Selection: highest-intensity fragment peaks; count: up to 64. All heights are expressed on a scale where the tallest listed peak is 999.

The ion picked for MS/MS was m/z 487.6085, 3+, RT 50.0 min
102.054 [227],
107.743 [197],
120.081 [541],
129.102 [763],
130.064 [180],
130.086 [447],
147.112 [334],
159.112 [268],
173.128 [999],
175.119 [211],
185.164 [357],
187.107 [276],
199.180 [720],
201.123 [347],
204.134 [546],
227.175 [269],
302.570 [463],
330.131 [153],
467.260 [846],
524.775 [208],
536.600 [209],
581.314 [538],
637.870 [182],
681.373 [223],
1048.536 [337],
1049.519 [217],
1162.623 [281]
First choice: VSIIDSRPLFEGK
Confidence in the match: 99%
Formula: C66H109N17O20; Calculated monoisotopic mass: 1459.8035 Da; Precursor error: +0.1 ppm; Bond coverage: 7 of 12; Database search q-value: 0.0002; Protein's organism: Aspergillus brasiliensis; Precursor neutral mass: 1459.804 Da
Peak annotations: E immonium at 102.054, F immonium at 120.081, y1-18 at 129.102, y1-17 at 130.086, y1 at 147.112, a2 at 159.112, internal SI-28 at 173.128, b2 at 187.107, internal II-28 at 199.180, internal SI at 201.123, y2 at 204.134, internal II at 227.175, y8^2 at 467.260, y9^2 at 524.775, y10^2 at 581.314, y12^2 at 681.373, y9 at 1048.536

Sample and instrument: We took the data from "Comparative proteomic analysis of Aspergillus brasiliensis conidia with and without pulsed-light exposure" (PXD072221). The sample comes from Aspergillus brasiliensis CBS 101740. Proteins were cut into peptides with trypsin. Instrument | Q Exactive HF.